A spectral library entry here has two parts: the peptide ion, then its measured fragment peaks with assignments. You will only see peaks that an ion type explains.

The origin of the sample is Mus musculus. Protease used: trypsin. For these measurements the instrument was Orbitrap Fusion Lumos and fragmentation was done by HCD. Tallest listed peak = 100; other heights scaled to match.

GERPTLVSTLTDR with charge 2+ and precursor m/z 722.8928
(112.086 6) "immonium R-NH3"
(129.112 5) "immonium R"
(158.091 7) "y1-NH3"
(159.076 5) "a2"
(175.119 82) "y1"
(187.070 8) "b2"
(215.138 4) "internal TL"
(273.117 9) "y2-NH3"
(315.175 11) "a3"
(326.144 8) "b3-NH3"
(343.171 56) "b3"
(374.165 12) "y3-NH3"
(391.193 5) "y3"
(504.277 5) "y4"
(551.806 6) "y10^2+"
(621.346 20) "y11-NH3^2+"
(629.858 24) "y11^2+"
(654.355 9) "b6"
(692.356 29) "y6"
(713.886 28) "prec-H2O^2+"
(753.426 8) "b7"
(791.424 19) "y7"
(904.504 11) "y8"
(923.494 7) "b9-H2O"
(941.496 15) "b9"
(1005.555 12) "y9"
(1026.593 10) "a10"
(1054.587 10) "b10"
(1084.598 5) "y10-H2O"
(1085.580 5) "y10-NH3"
(1102.610 100) "y10"
(1270.662 59) "b12"
Est. probability: 0.99

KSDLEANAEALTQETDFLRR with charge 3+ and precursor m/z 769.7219
(120.081 9) "immonium F"
(175.121 26) "y1"
(215.140 8) "internal LT"
(230.115 7) "internal TQ"
(296.192 25) "y4^2+"
(314.138 7) "b3-NH3"
(331.163 8) "b3"
(404.230 10) "y6^2+"
(591.380 21) "y4"
(675.365 10) "y11^2+"
(739.896 7) "y12^2+"
(758.376 13) "b7"
(763.724 7) "prec-H2O^3+"
(764.058 14) "prec-NH3^3+"
(775.408 16) "y13^2+"
(823.923 7) "y14-NH3^2+"
(832.429 26) "y14^2+"
(867.948 67) "y15^2+"
(923.464 8) "y16-H2O^2+"
(932.468 52) "y16^2+"
(989.013 37) "y17^2+"
(989.511 51) "y17^2+ 13C"
(1029.501 10) "b10"
(1038.014 8) "y18-NH3^2+"
(1046.531 51) "y18^2+"
(1081.545 15) "y19-NH3^2+"
(1090.047 100) "y19^2+"
Est. probability: 0.99

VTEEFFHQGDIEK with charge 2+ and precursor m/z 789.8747
(110.071 36) "immonium H"
(129.102 59) "y1-H2O"
(130.086 54) "y1-NH3"
(173.128 55) "a2"
(183.113 60) "b2-H2O"
(201.123 43) "b2"
(203.103 22) "internal TE-CO"
(213.086 18) "internal TE-H2O"
(231.096 44) "internal TE"
(241.081 17) "internal EE-H2O"
(258.144 57) "y2-H2O"
(259.092 31) "internal EE"
(266.125 25) "internal HQ"
(276.156 38) "y2"
(285.133 19) "internal FH"
(301.115 13) "internal QGD"
(312.155 47) "b3-H2O"
(360.139 45) "internal TEE"
(389.238 33) "y3"
(406.162 17) "internal EEF"
(413.705 14) "y7^2+"
(414.199 15) "internal QGDI"
(432.203 20) "internal FFH"
(438.172 42) "internal HQGD"
(459.208 28) "b4"
(507.207 17) "internal TEEF"
(560.777 14) "y9^2+"
(561.287 58) "y5"
(671.337 24) "y6-H2O"
(672.318 56) "y6-NH3"
(689.345 51) "y6"
(740.349 14) "y12^2+"
(808.386 17) "y7-H2O"
(826.403 100) "y7"
(890.407 15) "b7"
(973.482 59) "y8"
(1018.469 13) "b8"
(1120.533 50) "y9"
(1190.499 33) "b10"
(1231.585 14) "y10-H2O"
(1232.543 13) "y10-NH3"
(1249.583 34) "y10"
(1378.628 17) "y11"
(1379.640 22) "y11 13C"
Est. probability: 0.99

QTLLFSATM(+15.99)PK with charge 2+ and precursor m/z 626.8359
(129.102 34) "y1-H2O"
(130.086 14) "y1-NH3"
(159.075 11) "internal SA"
(202.118 14) "a2"
(212.103 42) "b2-H2O"
(213.087 11) "b2-NH3"
(215.138 8) "internal TL"
(226.154 14) "y2-H2O"
(230.113 40) "b2"
(244.165 62) "y2"
(325.187 38) "b3-H2O"
(326.167 12) "b3-NH3"
(327.201 11) "y3-CH4SO"
(343.198 20) "b3"
(391.206 14) "y3"
(438.273 16) "b4-H2O"
(439.257 17) "b4-NH3"
(492.251 13) "y4"
(563.286 21) "y5"
(586.322 62) "b5-NH3"
(617.827 24) "prec-H2O^2+"
(650.317 87) "y6"
(733.387 75) "y7-CH4SO"
(779.376 9) "y7-H2O"
(797.385 100) "y7"
(844.456 8) "b8-H2O"
(846.470 39) "y8-CH4SO"
(910.471 43) "y8"
(1023.550 27) "y9"
Est. probability: 0.99

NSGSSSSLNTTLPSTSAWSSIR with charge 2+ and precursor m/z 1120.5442
(175.119 7) "y1"
(202.082 7) "b2"
(216.098 2) "internal NT"
(228.133 2) "internal LN"
(288.202 2) "y2"
(329.109 2) "b4-NH3"
(346.135 4) "b4"
(375.233 3) "y3"
(462.265 4) "y4"
(648.344 4) "y5"
(719.383 4) "y6"
(806.414 6) "y7"
(994.491 4) "y9"
(1073.537 4) "y10-H2O"
(1074.526 6) "y10-NH3"
(1091.546 100) "y10"
(1186.627 3) "y11-H2O"
(1204.634 18) "y11"
(1305.681 18) "y12"
(1406.726 12) "y13"
(1503.735 4) "y14-NH3"
(1504.741 4) "y14-NH3 13C"
(1520.766 14) "y14"
(1633.850 5) "y15"
(1720.880 4) "y16"
(1807.921 3) "y17"
Est. probability: 0.99

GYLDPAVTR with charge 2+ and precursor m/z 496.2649
(136.076 16) "immonium Y"
(169.096 2) "internal PA"
(173.128 22) "internal VT-CO"
(175.119 7) "y1"
(183.112 1) "internal VT-H2O"
(193.097 48) "a2"
(201.123 6) "internal VT"
(221.092 15) "b2"
(229.118 3) "internal LD"
(259.140 1) "y2-NH3"
(268.165 2) "internal PAV"
(272.166 17) "y5^2+"
(276.167 2) "y2"
(284.123 1) "internal DPA"
(334.175 4) "b3"
(375.233 3) "y3"
(446.271 5) "y4"
(449.201 1) "b4"
(487.257 2) "prec-H2O^2+"
(525.313 1) "y5-H2O"
(526.301 4) "y5-NH3"
(543.324 100) "y5"
(658.352 21) "y6"
(771.433 17) "y7"
Est. probability: 0.99